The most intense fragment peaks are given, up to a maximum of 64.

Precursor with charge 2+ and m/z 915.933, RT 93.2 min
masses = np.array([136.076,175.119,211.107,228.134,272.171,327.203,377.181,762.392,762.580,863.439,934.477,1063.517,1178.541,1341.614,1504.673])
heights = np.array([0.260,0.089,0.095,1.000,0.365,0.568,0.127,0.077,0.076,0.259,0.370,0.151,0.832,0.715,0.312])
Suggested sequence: INVYYN(+0.98)EATGGNYVPR
ID confidence: 99%
Not ruled out: none close
Modified residues: deamidation on N6 | Formula: C82H119N21O27 | Calculated mass: 1829.8584 Da
Fragment ions:
175.119,y1
272.171,y2
762.392,y7
863.439,y8
934.477,y9
1063.517,y10
1178.541,y11
1341.614,y12
1504.673,y13
228.134,b2
327.203,b3
211.107,b2-NH3
377.181,NVY internal
136.076,imm(Y)

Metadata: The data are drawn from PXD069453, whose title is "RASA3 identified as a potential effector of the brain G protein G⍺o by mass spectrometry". Origin (species): Mus musculus. Sample details: material: whole brain lysate immunoprecipitate; treatment: control IgG IP; extract: gel plug in-gel tryptic digest. Digestion of the proteins employed trypsin. MS used: Q Exactive Plus.